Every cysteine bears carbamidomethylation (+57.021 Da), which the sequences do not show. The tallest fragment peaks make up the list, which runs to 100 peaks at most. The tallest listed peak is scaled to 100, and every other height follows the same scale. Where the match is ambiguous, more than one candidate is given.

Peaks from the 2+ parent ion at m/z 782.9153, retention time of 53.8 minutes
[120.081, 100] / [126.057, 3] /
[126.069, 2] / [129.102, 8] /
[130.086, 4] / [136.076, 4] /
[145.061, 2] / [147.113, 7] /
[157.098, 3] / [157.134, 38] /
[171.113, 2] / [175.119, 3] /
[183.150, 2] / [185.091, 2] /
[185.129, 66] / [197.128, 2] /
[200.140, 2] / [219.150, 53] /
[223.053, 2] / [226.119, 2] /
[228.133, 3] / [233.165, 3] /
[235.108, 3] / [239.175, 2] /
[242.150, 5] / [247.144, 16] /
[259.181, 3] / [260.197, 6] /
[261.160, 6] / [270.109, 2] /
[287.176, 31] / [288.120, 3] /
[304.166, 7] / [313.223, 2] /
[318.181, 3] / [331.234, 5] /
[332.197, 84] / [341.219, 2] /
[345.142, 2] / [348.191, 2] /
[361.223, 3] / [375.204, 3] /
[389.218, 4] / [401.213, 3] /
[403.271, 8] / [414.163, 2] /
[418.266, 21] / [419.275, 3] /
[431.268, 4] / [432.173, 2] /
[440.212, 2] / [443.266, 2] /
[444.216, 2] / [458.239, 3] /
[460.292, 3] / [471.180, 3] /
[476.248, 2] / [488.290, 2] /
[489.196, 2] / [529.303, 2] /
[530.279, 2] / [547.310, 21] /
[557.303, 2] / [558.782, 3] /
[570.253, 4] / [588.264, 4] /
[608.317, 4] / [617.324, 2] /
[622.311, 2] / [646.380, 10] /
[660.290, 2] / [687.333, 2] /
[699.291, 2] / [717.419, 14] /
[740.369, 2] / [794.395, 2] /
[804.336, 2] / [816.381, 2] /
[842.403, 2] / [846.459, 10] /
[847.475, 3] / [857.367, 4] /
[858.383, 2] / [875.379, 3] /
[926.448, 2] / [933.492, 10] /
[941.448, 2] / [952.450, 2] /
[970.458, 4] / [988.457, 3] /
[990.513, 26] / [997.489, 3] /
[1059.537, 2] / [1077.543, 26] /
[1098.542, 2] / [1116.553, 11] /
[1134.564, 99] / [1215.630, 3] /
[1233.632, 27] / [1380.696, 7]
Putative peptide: ALFVGSGSEAVESALK - confident
Molecular formula: C69H113N17O24 | Theoretical neutral mass: 1563.8144 Da | Precursor error: +1.0 ppm | Intensity explained: 82% | Bonds covered: 14 of 15 | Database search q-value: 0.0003 | Measured neutral mass: 1563.816 Da | Order taken from the database: A1-L2
Interpreted peaks: 120.08 -> immonium F, 129.10 -> y(1)-H2O, 130.09 -> y(1)-NH3, 145.06 -> int GS, 147.11 -> y(1), 157.10 -> int VG, 157.13 -> a(2), 171.11 -> int AV, 185.13 -> b(2), 219.15 -> int FV-CO, 233.17 -> int LF-CO, 247.14 -> int FV, 260.20 -> y(2), 261.16 -> int LF, 270.11 -> int SEA-H2O, 288.12 -> int SEA, 304.17 -> int FVG, 313.22 -> y(3)-H2O, 331.23 -> y(3), 332.20 -> b(3), 345.14 -> int GSEA, 403.27 -> a(4), 418.27 -> y(4), 431.27 -> b(4), 458.24 -> y(9)-H2O^2, 460.29 -> a(5), 488.29 -> b(5), 529.30 -> y(5)-H2O, 530.28 -> y(5)-NH3, 547.31 -> y(5), 557.30 -> b(6)-H2O, 558.78 -> y(12)-H2O^2, 608.32 -> y(13)-H2O^2, 617.32 -> y(13)^2, 646.38 -> y(6), 717.42 -> y(7), 846.46 -> y(8), 933.49 -> y(9), 990.51 -> y(10), 1059.54 -> y(11)-H2O, 1077.54 -> y(11), 1116.55 -> y(12)-H2O, 1134.56 -> y(12), 1215.63 -> y(13)-H2O, 1233.63 -> y(13), 1380.70 -> y(14)

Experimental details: The analysed material came from Verticillium dahliae JR2. Sample details: strain: JR2; material: mycelium; medium: simulated xylem medium (liquid); time: 2 days. Proteins were proteolysed with trypsin. For these measurements the instrument was Q Exactive HF and fragmentation was done by HCD.